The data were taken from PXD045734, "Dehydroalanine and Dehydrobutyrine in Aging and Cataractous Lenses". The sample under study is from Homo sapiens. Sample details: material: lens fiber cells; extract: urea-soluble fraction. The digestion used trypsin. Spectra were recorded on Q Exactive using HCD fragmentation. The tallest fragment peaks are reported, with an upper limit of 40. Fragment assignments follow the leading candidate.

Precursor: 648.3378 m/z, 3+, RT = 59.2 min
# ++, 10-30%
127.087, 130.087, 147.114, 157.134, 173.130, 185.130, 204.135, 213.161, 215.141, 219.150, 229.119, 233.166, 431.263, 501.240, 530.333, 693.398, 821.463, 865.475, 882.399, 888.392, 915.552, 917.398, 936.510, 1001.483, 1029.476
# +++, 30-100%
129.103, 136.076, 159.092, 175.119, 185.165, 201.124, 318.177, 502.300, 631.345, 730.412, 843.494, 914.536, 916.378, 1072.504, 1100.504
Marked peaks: 147.114 is y1, 204.135 is y2, 318.177 is y3, 431.263 is y4, 502.300 is y5, 631.345 is y6, 730.412 is y7, 843.494 is y8, 914.536 is y9, 916.378 is b9, 1029.476 is b10, 1100.504 is b11, 129.103 is y1-H2O, 130.087 is y1-NH3, 127.087 is a2, 888.392 is a9, 1072.504 is a11, 157.134 is AL-CO internal, 185.130 is AL internal, 185.165 is IV-CO internal, 201.124 is VE-CO internal, 213.161 is IV internal, 229.119 is VE internal
Best hit: GPGTSFEFALAIVEALNGK and a sodium ion in place of a proton (+21.982 Da), position not fixed by the fragments (fairly confident)